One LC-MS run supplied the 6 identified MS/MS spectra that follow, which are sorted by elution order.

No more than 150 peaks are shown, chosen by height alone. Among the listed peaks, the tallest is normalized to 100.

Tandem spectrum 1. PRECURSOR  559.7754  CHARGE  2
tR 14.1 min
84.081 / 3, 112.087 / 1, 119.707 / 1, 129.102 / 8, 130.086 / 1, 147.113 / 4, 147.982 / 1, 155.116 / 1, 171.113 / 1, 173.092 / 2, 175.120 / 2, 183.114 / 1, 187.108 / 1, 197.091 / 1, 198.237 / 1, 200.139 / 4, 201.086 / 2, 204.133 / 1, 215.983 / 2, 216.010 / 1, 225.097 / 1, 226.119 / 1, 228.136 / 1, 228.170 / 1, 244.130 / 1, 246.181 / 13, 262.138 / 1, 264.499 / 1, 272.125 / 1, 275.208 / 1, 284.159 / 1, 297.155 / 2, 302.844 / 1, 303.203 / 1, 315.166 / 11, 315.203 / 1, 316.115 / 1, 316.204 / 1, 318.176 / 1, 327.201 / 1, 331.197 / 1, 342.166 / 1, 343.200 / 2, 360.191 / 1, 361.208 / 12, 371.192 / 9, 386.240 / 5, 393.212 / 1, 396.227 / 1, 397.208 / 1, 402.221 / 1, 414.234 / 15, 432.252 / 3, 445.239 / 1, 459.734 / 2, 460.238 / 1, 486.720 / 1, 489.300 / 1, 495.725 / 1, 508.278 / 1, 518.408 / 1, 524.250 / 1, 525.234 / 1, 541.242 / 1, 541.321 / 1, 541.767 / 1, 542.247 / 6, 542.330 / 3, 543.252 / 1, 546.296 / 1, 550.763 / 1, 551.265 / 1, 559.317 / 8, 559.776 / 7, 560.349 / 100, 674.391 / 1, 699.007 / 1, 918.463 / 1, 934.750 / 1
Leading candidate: AEDEKQRDK
Certainty: 90%
Next best: none found
Elemental formula: C44H75N15O19
Theoretical neutral mass: 1117.5364 Da
Backbone bonds with an ion: 7 of 8
Peak labels: 84.081 imm. K-NH3, 112.087 imm. R-NH3, 129.102 y1-H2O, 130.086 y1-NH3, 147.113 y1, 173.092 a2, 201.086 b2, 244.130 y2-H2O, 262.138 y2, 316.115 b3, 393.212 y6-H2O++, 402.221 y6++, 459.734 y7++, 460.238 y7++ isotope, 486.720 b8++, 524.250 y8++, 546.296 y4, 550.763 precursor-H2O++, 551.265 precursor-NH3++, 559.776 precursor++, 674.391 y5, 918.463 y7

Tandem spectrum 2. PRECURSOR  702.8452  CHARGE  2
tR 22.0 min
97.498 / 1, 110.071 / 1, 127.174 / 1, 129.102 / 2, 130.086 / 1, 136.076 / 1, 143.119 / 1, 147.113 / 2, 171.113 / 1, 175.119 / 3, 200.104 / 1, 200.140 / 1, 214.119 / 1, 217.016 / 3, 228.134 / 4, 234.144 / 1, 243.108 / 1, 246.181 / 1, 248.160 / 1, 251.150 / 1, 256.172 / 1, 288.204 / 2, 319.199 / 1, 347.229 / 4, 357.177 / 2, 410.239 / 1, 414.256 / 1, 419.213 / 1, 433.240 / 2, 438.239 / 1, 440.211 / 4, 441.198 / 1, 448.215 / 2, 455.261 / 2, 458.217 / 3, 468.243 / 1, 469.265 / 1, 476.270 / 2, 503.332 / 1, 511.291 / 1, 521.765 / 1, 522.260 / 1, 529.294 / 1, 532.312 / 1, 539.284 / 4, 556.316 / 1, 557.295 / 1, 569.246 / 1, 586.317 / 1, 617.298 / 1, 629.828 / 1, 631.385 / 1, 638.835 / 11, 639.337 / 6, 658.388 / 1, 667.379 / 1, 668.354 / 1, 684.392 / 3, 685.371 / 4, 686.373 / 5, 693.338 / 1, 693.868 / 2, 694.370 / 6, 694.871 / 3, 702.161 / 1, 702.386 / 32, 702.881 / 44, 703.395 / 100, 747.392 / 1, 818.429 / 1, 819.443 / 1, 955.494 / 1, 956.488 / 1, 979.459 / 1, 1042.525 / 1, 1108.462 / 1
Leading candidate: GAAYSHAEDSIRK
Certainty: 90%
Next best: none found
Elemental formula: C59H93N19O21
Theoretical neutral mass: 1403.6793 Da
Backbone bonds with an ion: 7 of 12
Peak labels: 110.071 imm. H, 129.102 y1-H2O, 130.086 y1-NH3, 136.076 imm. Y, 147.113 y1, 200.104 b3, 503.332 y4, 521.765 y9++, 569.246 b6-H2O, 747.392 y6, 818.429 y7, 955.494 y8, 1042.525 y9

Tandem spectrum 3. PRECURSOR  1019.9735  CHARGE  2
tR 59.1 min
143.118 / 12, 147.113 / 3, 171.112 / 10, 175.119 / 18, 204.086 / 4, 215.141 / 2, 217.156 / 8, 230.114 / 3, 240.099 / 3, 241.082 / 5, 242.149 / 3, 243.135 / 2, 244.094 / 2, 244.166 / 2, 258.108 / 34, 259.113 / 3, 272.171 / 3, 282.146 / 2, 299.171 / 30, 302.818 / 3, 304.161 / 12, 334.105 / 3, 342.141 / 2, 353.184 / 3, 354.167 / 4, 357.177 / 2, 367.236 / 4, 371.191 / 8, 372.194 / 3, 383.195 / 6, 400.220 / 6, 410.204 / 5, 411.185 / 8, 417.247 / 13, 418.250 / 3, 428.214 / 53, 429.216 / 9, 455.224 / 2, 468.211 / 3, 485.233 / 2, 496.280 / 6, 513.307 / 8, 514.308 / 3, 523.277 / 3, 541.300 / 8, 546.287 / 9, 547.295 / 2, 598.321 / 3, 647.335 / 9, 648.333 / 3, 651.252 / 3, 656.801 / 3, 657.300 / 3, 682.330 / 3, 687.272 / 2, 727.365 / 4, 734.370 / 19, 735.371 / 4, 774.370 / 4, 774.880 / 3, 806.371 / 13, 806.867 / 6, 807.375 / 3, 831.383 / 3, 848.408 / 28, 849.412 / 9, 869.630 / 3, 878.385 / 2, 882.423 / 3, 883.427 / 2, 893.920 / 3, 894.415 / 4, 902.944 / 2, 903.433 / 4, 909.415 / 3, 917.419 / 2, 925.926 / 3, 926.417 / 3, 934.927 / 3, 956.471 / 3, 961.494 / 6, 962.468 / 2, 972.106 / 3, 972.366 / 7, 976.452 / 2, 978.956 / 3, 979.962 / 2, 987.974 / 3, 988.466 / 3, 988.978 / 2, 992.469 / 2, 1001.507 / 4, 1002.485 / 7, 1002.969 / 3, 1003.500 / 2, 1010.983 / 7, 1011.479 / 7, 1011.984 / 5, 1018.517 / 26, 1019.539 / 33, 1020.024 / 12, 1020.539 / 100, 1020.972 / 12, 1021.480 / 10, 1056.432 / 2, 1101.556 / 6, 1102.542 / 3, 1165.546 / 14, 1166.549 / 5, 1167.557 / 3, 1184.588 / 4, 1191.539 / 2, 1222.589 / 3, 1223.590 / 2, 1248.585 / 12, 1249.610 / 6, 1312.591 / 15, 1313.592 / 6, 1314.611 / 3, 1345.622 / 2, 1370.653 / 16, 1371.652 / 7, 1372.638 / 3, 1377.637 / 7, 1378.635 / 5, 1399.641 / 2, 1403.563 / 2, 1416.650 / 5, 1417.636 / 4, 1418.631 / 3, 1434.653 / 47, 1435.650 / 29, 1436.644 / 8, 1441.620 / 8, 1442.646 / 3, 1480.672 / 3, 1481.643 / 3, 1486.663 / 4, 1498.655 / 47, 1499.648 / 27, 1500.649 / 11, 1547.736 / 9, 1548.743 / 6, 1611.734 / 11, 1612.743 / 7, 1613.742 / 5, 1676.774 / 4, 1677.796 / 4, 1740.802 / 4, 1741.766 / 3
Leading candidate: GIQEIGEM(+15.99)M(+15.99)GLNSTELER
Certainty: 99%
Next best: none found
Elemental formula: C82H139N23O33S2
Theoretical neutral mass: 2037.9347 Da
Backbone bonds with an ion: 15 of 17
Peak labels: 143.118 a2, 171.112 b2, 175.119 y1, 215.141 int. EI-CO, 230.114 int. QE-CO, 240.099 int. QE-H2O, 242.149 int. IQ, 243.135 int. EI, 258.108 int. QE, 259.113 int. QE isotope, 282.146 b3-NH3, 299.171 b3, 304.161 y2, 334.105 int. GEM(+15.99), 353.184 int. IQE-H2O, 371.191 int. IQE, 372.194 int. IQE isotope, 400.220 y3-NH3, 410.204 b4-H2O, 411.185 b4-NH3, 417.247 y3, 418.250 y3 isotope, 428.214 b4, 429.216 b4 isotope, 513.307 a5, 514.308 a5 isotope, 523.277 b5-H2O, 541.300 b5, 546.287 y4, 547.295 y4 isotope, 598.321 b6, 647.335 y5, 648.333 y5 isotope, 656.801 y11++, 657.300 y11++ isotope, 727.365 b7, 734.370 y6, 735.371 y6 isotope, 774.370 y14-CH4SO++, 806.371 y14++, 806.867 y14++ isotope, 807.375 y14++ 2nd isotope, 831.383 y7-NH3, 848.408 y7, 849.412 y7 isotope, 925.926 y16-H2O++, 934.927 y16++, 961.494 y8, 987.974 precursor-CH4SO++, 1001.507 y9-NH3, 1010.983 precursor-H2O++, 1011.479 precursor-H2O++ isotope, 1011.984 precursor-H2O++ 2nd isotope, 1101.556 y10-CH4SO, 1165.546 y10, 1166.549 y10 isotope, 1167.557 y10 2nd isotope, 1191.539 b11, 1248.585 y11-CH4SO, 1312.591 y11, 1313.592 y11 isotope, 1377.637 y12-CH4SO, 1378.635 y12-CH4SO isotope, 1434.653 y13-CH4SO, 1435.650 y13-CH4SO isotope, 1436.644 y13-CH4SO 2nd isotope, 1441.620 y12, 1481.643 y13-NH3, 1498.655 y13, 1499.648 y13 isotope, 1500.649 y13 2nd isotope, 1547.736 y14-CH4SO, 1548.743 y14-CH4SO isotope, 1611.734 y14, 1612.743 y14 isotope, 1613.742 y14 2nd isotope, 1676.774 y15-CH4SO, 1740.802 y15

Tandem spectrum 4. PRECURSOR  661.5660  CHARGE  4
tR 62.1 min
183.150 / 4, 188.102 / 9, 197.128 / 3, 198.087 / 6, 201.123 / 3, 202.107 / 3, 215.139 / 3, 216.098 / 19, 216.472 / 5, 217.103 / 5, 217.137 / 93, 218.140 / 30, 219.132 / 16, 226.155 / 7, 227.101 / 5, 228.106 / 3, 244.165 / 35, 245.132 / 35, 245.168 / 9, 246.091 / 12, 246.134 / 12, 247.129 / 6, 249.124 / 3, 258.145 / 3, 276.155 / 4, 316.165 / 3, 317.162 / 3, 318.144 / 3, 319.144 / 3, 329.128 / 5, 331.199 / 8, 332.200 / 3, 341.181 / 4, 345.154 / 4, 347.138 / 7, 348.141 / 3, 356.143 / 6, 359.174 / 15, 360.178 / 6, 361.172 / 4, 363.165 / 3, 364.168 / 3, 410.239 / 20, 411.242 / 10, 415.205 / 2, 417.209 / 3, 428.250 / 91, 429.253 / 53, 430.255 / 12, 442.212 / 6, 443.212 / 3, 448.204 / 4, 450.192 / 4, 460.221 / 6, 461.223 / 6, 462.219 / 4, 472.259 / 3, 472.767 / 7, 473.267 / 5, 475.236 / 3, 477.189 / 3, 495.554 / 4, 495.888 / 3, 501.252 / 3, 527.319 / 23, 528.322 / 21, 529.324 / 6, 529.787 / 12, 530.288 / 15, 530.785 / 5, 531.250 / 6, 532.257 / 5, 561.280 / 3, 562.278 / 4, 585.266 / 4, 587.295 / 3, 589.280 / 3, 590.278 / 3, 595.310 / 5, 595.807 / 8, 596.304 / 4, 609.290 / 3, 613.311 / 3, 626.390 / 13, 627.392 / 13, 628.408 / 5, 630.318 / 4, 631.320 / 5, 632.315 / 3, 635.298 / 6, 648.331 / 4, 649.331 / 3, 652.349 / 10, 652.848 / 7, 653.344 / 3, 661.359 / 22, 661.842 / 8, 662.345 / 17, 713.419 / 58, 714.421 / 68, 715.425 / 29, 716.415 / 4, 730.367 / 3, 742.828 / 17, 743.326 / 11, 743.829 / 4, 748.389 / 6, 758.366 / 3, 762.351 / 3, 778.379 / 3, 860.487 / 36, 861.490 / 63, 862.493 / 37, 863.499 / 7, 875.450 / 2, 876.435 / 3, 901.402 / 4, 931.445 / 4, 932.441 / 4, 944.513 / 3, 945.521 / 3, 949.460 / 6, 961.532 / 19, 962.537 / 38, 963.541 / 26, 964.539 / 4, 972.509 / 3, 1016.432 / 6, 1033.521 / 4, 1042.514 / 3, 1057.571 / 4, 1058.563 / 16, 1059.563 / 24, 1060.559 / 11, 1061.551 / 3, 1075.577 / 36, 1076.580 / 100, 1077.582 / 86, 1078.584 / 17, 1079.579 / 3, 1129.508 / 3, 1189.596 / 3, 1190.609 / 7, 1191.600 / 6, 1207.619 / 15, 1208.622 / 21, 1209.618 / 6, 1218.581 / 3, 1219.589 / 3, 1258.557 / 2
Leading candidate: KLDDYLNSPLPEEIDTNTHGDEK
Certainty: 90%
Next best: none found
Elemental formula: C113H175N29O44
Theoretical neutral mass: 2642.2348 Da
Backbone bonds with an ion: 11 of 22
Peak labels: 258.145 y2-H2O, 276.155 y2, 448.204 y4, 475.236 b8++, 495.554 y13+++, 495.888 y13+++ isotope, 585.266 y5, 635.298 b5, 730.367 b6-H2O, 742.828 y13++, 743.326 y13++ isotope, 743.829 y13++ 2nd isotope, 748.389 b6, 901.402 y8, 931.445 b8-H2O, 932.441 b8-H2O isotope, 949.460 b8, 1016.432 y9, 1129.508 y10, 1258.557 y11
Probable co-eluting peptide: IMNTFSVVPSPK [z=2] - 244.165 y2, 245.132 b2, 331.199 y3, 359.174 b3, 428.250 y4, 460.221 b4, 527.319 y5, 626.390 y6, 713.419 y7, 860.487 y8, 961.532 y9, 1075.577 y10

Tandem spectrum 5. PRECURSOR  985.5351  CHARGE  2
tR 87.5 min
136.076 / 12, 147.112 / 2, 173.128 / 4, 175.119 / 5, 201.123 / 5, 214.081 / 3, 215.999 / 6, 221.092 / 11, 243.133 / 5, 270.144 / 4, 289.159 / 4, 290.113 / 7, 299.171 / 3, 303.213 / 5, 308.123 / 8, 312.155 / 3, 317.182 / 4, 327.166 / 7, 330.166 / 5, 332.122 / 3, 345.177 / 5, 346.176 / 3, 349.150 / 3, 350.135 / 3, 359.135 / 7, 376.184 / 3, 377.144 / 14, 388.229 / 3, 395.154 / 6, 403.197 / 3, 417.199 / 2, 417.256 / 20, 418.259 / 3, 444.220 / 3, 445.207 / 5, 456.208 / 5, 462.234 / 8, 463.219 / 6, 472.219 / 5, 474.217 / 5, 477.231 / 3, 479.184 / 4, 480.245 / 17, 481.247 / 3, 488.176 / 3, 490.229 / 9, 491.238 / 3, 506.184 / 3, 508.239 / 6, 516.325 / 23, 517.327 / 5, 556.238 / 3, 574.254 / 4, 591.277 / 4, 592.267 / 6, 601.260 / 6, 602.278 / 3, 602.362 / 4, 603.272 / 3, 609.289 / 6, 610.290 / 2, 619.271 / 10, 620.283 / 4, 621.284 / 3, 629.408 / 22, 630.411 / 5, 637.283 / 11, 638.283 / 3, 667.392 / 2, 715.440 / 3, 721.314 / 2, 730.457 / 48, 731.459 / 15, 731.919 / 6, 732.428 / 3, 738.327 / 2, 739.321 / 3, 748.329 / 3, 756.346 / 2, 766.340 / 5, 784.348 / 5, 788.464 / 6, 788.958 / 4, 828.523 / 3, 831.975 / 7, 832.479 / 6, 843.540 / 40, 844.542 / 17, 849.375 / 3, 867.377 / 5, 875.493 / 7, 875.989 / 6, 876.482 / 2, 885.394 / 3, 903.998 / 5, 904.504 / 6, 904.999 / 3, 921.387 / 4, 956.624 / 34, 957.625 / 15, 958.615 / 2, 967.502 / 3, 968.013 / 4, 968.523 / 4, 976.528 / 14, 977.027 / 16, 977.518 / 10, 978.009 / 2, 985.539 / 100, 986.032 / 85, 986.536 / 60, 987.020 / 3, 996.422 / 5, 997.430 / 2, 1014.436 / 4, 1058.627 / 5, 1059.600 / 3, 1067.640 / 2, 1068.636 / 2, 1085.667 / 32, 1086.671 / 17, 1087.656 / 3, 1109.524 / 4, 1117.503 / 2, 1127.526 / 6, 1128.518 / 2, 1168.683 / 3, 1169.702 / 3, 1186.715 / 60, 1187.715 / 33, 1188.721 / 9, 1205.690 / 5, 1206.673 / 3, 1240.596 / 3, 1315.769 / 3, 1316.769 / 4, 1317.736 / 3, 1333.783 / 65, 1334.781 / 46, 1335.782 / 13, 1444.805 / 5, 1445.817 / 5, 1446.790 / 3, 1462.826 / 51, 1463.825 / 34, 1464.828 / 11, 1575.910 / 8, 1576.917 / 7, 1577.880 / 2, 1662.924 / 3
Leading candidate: YGSSLEFTELLTLVNRK
Certainty: 99%
Next best: none found
Elemental formula: C89H144N22O28
Theoretical neutral mass: 1969.0520 Da
Backbone bonds with an ion: 16 of 16
Peak labels: 136.076 imm. Y, 147.112 y1, 173.128 int. SL-CO, 201.123 int. SL, 221.092 b2, 243.133 int. LE, 290.113 b3-H2O, 303.213 y2, 308.123 b3, 312.155 int. SLE-H2O, 330.166 int. SLE, 345.177 int. GSSL, 377.144 b4-H2O, 395.154 b4, 417.199 int. SSLE, 417.256 y3, 418.259 y3 isotope, 477.231 int. SLEF, 480.245 a5, 481.247 a5 isotope, 490.229 b5-H2O, 508.239 b5, 516.325 y4, 517.327 y4 isotope, 609.289 a6, 610.290 a6 isotope, 619.271 b6-H2O, 629.408 y5, 630.411 y5 isotope, 637.283 b6, 638.283 b6 isotope, 667.392 y11++, 730.457 y6, 731.459 y6 isotope, 731.919 y12++, 766.340 b7-H2O, 784.348 b7, 788.464 y13++, 831.975 y14++, 832.479 y14++ isotope, 843.540 y7, 844.542 y7 isotope, 875.493 y15++, 875.989 y15++ isotope, 885.394 b8, 903.998 y16++, 904.504 y16++ isotope, 904.999 y16++ 2nd isotope, 956.624 y8, 957.625 y8 isotope, 976.528 precursor-H2O++, 977.027 precursor-H2O++ isotope, 985.539 precursor++, 986.032 precursor++ isotope, 986.536 precursor++ 2nd isotope, 996.422 b9-H2O, 997.430 b9-H2O isotope, 1014.436 b9, 1085.667 y9, 1086.671 y9 isotope, 1109.524 b10-H2O, 1127.526 b10, 1186.715 y10, 1187.715 y10 isotope, 1188.721 y10 2nd isotope, 1315.769 y11-H2O, 1316.769 y11-H2O isotope, 1333.783 y11, 1334.781 y11 isotope, 1335.782 y11 2nd isotope, 1444.805 y12-H2O, 1445.817 y12-H2O isotope, 1462.826 y12, 1463.825 y12 isotope, 1464.828 y12 2nd isotope, 1575.910 y13, 1576.917 y13 isotope

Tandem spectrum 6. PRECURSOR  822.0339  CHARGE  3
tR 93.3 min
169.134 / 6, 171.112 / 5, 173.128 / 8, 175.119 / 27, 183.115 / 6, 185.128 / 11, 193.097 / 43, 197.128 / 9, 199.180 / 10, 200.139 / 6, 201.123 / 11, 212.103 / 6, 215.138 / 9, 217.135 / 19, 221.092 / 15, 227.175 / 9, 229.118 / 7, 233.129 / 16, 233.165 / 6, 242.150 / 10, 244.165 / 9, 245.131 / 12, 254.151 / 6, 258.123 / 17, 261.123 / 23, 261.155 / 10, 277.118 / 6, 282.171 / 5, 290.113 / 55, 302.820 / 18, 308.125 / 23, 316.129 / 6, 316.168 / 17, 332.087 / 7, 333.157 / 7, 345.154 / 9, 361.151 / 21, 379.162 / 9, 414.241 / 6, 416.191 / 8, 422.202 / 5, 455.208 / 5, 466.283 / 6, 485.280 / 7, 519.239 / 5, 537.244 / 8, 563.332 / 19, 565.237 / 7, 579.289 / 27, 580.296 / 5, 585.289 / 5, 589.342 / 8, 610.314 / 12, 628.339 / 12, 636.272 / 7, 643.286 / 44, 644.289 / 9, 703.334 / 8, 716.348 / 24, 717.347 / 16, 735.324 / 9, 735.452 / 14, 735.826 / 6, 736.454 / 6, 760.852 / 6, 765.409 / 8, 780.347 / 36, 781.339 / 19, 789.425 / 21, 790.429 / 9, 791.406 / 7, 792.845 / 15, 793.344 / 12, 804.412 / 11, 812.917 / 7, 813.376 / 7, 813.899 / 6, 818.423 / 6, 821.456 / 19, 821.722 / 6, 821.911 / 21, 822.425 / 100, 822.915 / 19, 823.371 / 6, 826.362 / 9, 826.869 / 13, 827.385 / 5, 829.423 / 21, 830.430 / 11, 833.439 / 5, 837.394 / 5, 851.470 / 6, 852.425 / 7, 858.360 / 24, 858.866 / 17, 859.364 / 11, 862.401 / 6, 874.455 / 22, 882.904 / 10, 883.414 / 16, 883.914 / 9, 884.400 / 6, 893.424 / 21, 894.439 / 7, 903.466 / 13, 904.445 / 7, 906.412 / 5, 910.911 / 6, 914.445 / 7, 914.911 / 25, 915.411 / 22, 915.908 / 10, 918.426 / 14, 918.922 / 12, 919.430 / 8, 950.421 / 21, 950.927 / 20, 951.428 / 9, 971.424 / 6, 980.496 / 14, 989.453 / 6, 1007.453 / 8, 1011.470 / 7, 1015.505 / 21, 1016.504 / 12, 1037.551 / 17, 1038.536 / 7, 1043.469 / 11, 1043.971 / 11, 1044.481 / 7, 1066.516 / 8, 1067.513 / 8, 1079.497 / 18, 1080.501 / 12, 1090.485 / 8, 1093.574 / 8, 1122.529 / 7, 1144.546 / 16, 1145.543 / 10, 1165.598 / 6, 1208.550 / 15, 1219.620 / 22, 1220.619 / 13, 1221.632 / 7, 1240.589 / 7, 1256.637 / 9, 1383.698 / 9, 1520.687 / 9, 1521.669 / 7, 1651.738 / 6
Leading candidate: GYSAWALMDNFEWLHGYTM(+15.99)R
Certainty: 99%
Next best: none found
Elemental formula: C113H154N28O31S2
Theoretical neutral mass: 2463.0776 Da
Backbone bonds with an ion: 15 of 19
Peak labels: 175.119 y1, 193.097 a2, 212.103 y3++, 221.092 b2, 290.113 b3-H2O, 308.125 b3, 316.168 int. ALM, 345.154 int. SAW, 361.151 b4-H2O, 379.162 b4, 416.191 int. SAWA, 537.244 a5, 565.237 b5, 579.289 y5-CH4SO, 580.296 y5-CH4SO isotope, 636.272 b6, 643.286 y5, 644.289 y5 isotope, 703.334 y11-CH4SO++, 716.348 y6-CH4SO, 717.347 y6-CH4SO isotope, 735.324 y11++, 735.826 y11++ isotope, 760.852 y12-CH4SO++, 780.347 y6, 792.845 y12++, 793.344 y12++ isotope, 858.360 y13++, 858.866 y13++ isotope, 859.364 y13++ 2nd isotope, 862.401 b8-H2O, 893.424 y7, 906.412 y14-NH3++, 914.911 y14++, 915.411 y14++ isotope, 915.908 y14++ 2nd isotope, 918.426 y15-CH4SO++, 918.922 y15-CH4SO++ isotope, 919.430 y15-CH4SO++ 2nd isotope, 950.421 y15++, 950.927 y15++ isotope, 951.428 y15++ 2nd isotope, 1011.470 y16-CH4SO++, 1015.505 y8-CH4SO, 1016.504 y8-CH4SO isotope, 1043.469 y16++, 1043.971 y16++ isotope, 1044.481 y16++ 2nd isotope, 1079.497 y8, 1080.501 y8 isotope, 1144.546 y9-CH4SO, 1145.543 y9-CH4SO isotope, 1208.550 y9, 1520.687 y12-CH4SO, 1651.738 y13-CH4SO

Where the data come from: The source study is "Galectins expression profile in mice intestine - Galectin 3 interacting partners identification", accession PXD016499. Species: Mus musculus. The sample: strain: C57BL/6; material: jejunum enterocytes. The digestion used trypsin. Fragmentation | HCD.